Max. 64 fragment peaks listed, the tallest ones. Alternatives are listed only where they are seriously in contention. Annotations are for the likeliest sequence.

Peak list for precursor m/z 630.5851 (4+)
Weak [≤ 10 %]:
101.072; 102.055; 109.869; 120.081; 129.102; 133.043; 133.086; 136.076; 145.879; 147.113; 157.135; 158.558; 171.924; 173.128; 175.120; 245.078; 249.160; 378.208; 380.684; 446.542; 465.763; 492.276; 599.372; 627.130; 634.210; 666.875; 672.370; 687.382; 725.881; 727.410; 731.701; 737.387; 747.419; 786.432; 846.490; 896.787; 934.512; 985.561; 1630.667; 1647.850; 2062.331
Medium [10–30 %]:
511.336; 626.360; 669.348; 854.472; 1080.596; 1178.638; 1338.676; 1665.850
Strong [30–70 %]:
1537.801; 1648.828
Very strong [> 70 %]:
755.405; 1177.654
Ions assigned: 175.120 is y(1)+ +R, 747.419 is y(6)+, 846.490 is y(7)+ +V, 492.276 is y(8)++ +H, 1080.596 is y(9)+ +P, 1177.654 is y(10)+ +P, 669.348 is y(11)++ +C[+57.0215], 725.881 is y(12)++ +I, 1537.801 is y(13)+ +S, 1665.850 is y(14)+ +Q, 511.336 is b(4)+, 626.360 is b(5)+ +D, 755.405 is b(6)+ +E, 378.208 is b(6)++, 854.472 is b(7)+ +V, 1647.850 is y(14)-H2O+, 1648.828 is y(14)-NH3+, 737.387 is b(6)-H2O+, 727.410 is a(6)+, 245.078 is int DE, 101.072 is Q immonium, 102.055 is E immonium, 133.043 is C(cam) immonium
Putative peptide: RQLLDEVQSIC[+57.0215]PPHVTIMQVR 99%
Elemental formula: C108H183N33O32S2; Precursor mass error: -1.4 ppm; Share of listed intensity explained: 79%; Bond coverage: 13 of 20; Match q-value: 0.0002; Source protein: UTP--glucose-1-phosphate uridylyltransferase (galU, P0AEP5); Precursor neutral mass: 2518.311 Da

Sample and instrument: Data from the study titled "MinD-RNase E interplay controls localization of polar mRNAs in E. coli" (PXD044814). Species sampled: Escherichia coli. Sample details: strain: chi1488 (minicell-producing); material: minicells (cell poles); extract: anti-GFP pull-down of MS2-GFP-bound RNA, on-bead tryptic digest. Protease used: trypsin. Data were collected on Q Exactive Plus. Fragments with a clear isotope pattern were recalculated as singly charged ions.